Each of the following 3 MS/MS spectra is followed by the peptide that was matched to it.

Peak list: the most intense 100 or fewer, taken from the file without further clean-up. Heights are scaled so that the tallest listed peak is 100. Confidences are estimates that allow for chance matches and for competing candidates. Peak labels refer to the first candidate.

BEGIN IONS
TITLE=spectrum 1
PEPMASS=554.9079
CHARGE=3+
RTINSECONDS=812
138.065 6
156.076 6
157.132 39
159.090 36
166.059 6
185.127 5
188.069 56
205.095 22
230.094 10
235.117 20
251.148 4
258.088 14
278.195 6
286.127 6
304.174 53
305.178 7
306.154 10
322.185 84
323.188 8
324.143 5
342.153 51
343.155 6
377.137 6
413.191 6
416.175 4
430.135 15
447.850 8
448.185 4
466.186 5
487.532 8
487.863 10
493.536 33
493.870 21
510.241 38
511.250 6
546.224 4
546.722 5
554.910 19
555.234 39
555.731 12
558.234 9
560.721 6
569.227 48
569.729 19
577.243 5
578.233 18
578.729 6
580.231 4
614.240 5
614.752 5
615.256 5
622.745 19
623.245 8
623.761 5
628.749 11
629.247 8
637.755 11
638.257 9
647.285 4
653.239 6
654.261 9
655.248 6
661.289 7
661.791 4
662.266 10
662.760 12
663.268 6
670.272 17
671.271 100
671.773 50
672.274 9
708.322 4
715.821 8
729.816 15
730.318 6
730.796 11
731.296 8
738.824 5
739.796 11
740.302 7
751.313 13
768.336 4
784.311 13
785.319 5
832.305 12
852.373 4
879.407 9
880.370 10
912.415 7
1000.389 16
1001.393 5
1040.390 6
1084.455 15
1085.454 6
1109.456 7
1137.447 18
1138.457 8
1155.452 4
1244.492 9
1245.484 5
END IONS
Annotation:
  671.271 y11^2
  322.185 b3
  304.174 b3-H2O
  342.153 y2
  671.773 y11^2 13C
  157.132 a2
  510.241 y4
  159.090 Imm-W
  493.536 y12^3
  205.095 y1
  493.870 y12^3 13C
  235.117 internal-HP
  554.910 precursor^3
  622.745 y10^2
  670.272 y5
  430.135 internal-PC(cam)GD
  1084.455 y9
  729.816 b13^2
  258.088 internal-PC(cam)
  784.311 y6
  751.313 b7
  662.760 y11-NH3^2
  730.796 y12-H2O^2
  739.796 y12^2
  306.154 internal-PAH
  662.266 y11-H2O^2
  230.094 internal-PC(cam)-CO
  672.274 internal-PC(cam)GDKN
  879.407 b8
  1244.492 y10
  447.850 y11^3
  623.245 y10^2 13C
  323.188 b3 13C
  731.296 y12-H2O^2 13C
  661.289 b12^2
  740.302 y12^2 13C
  305.178 b3-H2O 13C
  912.415 y7
  343.155 y2 13C
  413.191 y3
  730.318 b13^2 13C
  1085.454 y9 13C
  511.250 y4 13C
  185.127 b2
  577.243 b10^2
  1245.484 y10 13C
  785.319 y6 13C
  324.143 y2-H2O
  466.186 internal-C(cam)PAH
  251.148 internal-IH
  448.185 y11^3 13C
  661.791 b12^2 13C
Plausible peptides:
* AIHPC(cam)GDKNC(cam)PAHW: 0.99
Backbone bonds with an ion: 11 of 13; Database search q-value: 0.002; Protein: ADAMTS-like protein 2 (Adamtsl2, Q7TSK7)

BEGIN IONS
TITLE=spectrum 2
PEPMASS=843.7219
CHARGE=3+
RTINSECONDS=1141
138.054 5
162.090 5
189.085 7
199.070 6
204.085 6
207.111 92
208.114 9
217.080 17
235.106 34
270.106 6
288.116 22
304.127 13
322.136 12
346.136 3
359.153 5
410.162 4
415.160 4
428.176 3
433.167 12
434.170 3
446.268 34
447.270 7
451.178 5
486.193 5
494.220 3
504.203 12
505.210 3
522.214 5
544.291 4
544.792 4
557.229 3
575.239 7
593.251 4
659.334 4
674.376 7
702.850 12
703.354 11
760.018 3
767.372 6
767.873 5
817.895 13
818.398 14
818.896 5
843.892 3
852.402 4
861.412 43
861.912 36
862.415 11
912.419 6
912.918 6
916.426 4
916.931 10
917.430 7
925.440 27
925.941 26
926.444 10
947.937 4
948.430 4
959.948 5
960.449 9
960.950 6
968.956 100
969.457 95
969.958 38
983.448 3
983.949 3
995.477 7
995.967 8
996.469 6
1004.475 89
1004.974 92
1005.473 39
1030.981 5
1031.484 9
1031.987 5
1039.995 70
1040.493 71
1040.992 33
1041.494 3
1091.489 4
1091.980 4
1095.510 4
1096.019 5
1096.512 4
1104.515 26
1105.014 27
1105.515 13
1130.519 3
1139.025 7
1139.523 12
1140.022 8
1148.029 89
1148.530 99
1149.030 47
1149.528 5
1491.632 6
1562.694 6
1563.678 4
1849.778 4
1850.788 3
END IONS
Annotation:
  968.956 y17^2
  1148.530 y21^2 13C
  969.457 y17^2 13C
  207.111 a2
  1004.974 y18^2 13C
  1004.475 y18^2
  1148.029 y21^2
  1040.493 y19^2 13C
  1039.995 y19^2
  1149.030 y21^2 13C2
  861.412 y15^2
  1005.473 y18^2 13C2
  969.958 y17^2 13C2
  861.912 y15^2 13C
  446.268 y4
  235.106 b2
  1040.992 y19^2 13C2
  1105.014 y20^2 13C
  925.440 y16^2
  1104.515 y20^2
  925.941 y16^2 13C
  288.116 internal-SEA
  217.080 internal-SE
  818.398 y14^2 13C
  817.895 y14^2
  304.127 b3-H2O
  1105.515 y20^2 13C2
  433.167 b4-H2O
  504.203 b5-H2O
  322.136 b3
  1139.523 y21-NH3^2
  702.850 y12^2
  703.354 y12^2 13C
  862.415 y15^2 13C2
  926.444 y16^2 13C2
  916.931 y16-NH3^2
  208.114 a2 13C
  960.449 y17-NH3^2
  1031.484 y19-NH3^2
  1140.022 y21-NH3^2 13C
  575.239 b6-H2O
  917.430 y16-NH3^2 13C
  1139.025 y21-H2O^2
  995.477 y18-H2O^2
  189.085 internal-ST
  447.270 y4 13C
  674.376 y6
  767.372 y13^2
  270.106 internal-SEA-H2O
  199.070 internal-SE-H2O
  960.950 y17-NH3^2 13C
  359.153 internal-SEAA
  1031.987 y19-NH3^2 13C
  767.873 y13^2 13C
  1096.019 y20-H2O^2 13C
  1149.528 y21^2 13C3
  451.178 b4
  522.214 b5
  959.948 y17-H2O^2
  1030.981 y19-H2O^2
  818.896 y14^2 13C2
  544.291 y9^2
  593.251 b6
  1095.510 y20-H2O^2
  659.334 y11^2
  916.426 y16-H2O^2
  852.402 y15-H2O^2
  1096.512 y20-H2O^2 13C2
  544.792 y9^2 13C
  505.210 b5-H2O 13C
  1041.494 y19^2 13C3
  494.220 a5
  434.170 b4-H2O 13C
Plausible peptides:
* SFSEAASQSTESTERQELDSARL: 0.99
Backbone bonds with an ion: 14 of 22; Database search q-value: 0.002; Protein: ADAMTS-like protein 2 (Adamtsl2, Q7TSK7)

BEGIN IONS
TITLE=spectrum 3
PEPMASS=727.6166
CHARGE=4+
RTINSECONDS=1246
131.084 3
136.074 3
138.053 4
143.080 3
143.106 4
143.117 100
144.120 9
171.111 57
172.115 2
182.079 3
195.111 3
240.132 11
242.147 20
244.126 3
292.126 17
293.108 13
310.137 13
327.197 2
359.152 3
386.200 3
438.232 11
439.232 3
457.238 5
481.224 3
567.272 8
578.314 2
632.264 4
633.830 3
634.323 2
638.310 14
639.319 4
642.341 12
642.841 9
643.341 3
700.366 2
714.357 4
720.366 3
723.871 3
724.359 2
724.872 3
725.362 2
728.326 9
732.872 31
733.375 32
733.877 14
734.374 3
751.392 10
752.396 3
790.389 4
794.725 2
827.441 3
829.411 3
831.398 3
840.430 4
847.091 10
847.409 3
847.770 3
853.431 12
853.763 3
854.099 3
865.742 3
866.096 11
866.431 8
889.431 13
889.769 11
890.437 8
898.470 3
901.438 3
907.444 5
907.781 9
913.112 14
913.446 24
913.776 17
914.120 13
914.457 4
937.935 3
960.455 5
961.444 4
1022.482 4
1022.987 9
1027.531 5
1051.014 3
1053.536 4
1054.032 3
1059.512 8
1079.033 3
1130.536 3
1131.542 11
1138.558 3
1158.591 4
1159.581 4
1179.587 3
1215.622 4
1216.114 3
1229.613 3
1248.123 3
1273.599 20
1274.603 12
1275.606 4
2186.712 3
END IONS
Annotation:
  143.117 a2
  171.111 b2
  733.375 y6-H2O
  732.872 y12^2
  913.446 y24^3 13C
  242.147 b3
  913.776 y24^3 13C2
  292.126 y2-H2O
  913.112 y24^3
  638.310 y5
  889.431 y23^3
  293.108 y2-NH3
  310.137 y2
  889.769 y23^3 13C
  438.232 y3
  751.392 y6
  1022.987 b19^2 13C
  144.120 a2 13C
  567.272 y4
  457.238 internal-AEKQ
  714.357 internal-PTKC(cam)NL
  790.389 y13^2
  639.319 y5 13C
  1022.482 b19^2
  1053.536 y18^2
  633.830 y10^2
  439.232 y3 13C
  386.200 internal-EKQ
  136.074 Imm-Y
  1138.558 y9
  723.871 y12-H2O^2
  831.398 y14-NH3^2
  1130.536 b11
  143.080 internal-AA
  734.374 y6-H2O 13C
  1054.032 y18^2 13C
  1229.613 b12
  359.152 internal-AATD
  244.126 internal-AAT
  1079.033 b20^2
  182.079 y1
  752.396 y6 13C
  724.359 y12-NH3^2
  327.197 internal-PTK
  172.115 b2 13C
Plausible peptides:
* AVAATDC(cam)IAKEVVDPTKC(cam)NLLAEKQY: 0.99
Backbone bonds with an ion: 16 of 25; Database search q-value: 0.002; Protein: Alpha-2-HS-glycoprotein (AHSG, P12763)

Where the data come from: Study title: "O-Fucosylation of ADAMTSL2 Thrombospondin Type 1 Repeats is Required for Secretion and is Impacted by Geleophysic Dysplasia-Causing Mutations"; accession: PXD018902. Sample: Mus musculus. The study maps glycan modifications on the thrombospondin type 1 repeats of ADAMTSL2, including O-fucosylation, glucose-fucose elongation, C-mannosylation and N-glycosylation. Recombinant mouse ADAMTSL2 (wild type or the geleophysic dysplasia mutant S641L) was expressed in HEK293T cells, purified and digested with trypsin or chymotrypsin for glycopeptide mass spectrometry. The sample: strain: HEK293T (expression host); material: purified recombinant ADAMTSL2-Myc-6xHis protein. The protein sample was treated with chymotrypsin for digestion. The instrument was Q Exactive, and the fragmentation method was HCD.